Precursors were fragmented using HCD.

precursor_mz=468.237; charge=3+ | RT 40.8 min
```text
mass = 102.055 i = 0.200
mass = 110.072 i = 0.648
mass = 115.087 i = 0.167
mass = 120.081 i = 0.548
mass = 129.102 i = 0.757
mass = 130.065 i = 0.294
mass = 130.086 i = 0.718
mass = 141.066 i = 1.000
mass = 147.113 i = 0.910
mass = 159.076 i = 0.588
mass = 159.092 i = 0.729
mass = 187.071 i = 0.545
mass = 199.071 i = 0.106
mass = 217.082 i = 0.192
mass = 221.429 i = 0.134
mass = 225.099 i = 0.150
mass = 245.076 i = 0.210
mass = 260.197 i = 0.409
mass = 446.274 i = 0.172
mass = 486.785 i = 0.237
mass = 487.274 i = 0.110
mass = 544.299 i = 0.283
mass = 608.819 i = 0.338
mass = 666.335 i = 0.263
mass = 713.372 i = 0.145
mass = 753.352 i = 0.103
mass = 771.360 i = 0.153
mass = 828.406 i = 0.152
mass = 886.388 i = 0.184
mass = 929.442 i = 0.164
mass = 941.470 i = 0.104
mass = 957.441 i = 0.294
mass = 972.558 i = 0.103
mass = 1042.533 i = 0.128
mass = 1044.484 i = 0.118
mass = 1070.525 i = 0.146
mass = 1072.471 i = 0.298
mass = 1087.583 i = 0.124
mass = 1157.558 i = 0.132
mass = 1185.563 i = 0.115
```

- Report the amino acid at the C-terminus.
  Lysine, i.e. K.

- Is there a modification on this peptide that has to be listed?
  No modification to report.

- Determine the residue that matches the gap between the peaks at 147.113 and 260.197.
  Taking the difference yields 113.084, in agreement with leucine or isoleucine (L/I), residue mass 113.084.

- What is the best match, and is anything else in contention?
  ADEDSSRPVWLK
Confidence: 99%
Not ruled out: n/a

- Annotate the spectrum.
  102.055	immonium E
129.102	y1-H2O
130.086	y1-NH3
147.113	y1
159.076	a2
159.092	immonium W
187.071	b2
217.082	DE-CO internal
245.076	DE internal
260.197	y2
446.274	y3
486.785	y8²⁺
544.299	y9²⁺
608.819	y10²⁺
666.335	y11²⁺
972.558	y8
1087.583	y9